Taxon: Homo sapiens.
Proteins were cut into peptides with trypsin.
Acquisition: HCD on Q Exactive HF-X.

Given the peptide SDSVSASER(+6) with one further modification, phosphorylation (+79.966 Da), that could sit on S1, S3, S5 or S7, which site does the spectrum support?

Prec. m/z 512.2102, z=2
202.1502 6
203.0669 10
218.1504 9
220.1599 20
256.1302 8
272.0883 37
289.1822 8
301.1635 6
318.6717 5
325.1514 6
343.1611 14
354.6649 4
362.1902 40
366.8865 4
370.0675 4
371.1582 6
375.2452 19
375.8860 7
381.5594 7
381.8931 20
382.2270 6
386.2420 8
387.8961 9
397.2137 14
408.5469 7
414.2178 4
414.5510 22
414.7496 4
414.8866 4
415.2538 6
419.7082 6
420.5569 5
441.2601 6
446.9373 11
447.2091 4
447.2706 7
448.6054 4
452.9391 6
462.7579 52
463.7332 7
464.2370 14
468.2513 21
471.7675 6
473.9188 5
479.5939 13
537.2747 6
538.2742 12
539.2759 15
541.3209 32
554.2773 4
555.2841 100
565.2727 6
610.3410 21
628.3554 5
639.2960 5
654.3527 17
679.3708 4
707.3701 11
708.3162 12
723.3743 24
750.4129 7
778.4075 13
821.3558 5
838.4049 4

Modification at S3 explains b2 at 203.0669 and y7 at 821.3558; modification at S1 does not. The modification must be on S3, not on S5, to fit b3 at 370.0675, y5 at 555.2841 and y6 at 654.3527. Ion evidence (y4 at 468.2513, y5 at 555.2841 and y6 at 654.3527) fits S3, not S7. Answer: S3 (SDS(ph)VSASER(+6)).

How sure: secure, 99%
Interpreted peaks: 555.2841 -> y5 | 362.1902 -> y7-H3PO4^2 | 272.0883 -> b3-H3PO4 | 723.3743 -> y7-H3PO4 | 468.2513 -> y4 | 654.3527 -> y6 | 397.2137 -> y3 | 203.0669 -> b2 | 419.7082 -> y8-H3PO4^2 | 537.2747 -> y5-H2O | 371.1582 -> b4-H3PO4 | 318.6717 -> y6-H2O^2 | 821.3558 -> y7 | 838.4049 -> y8-H3PO4 | 370.0675 -> b3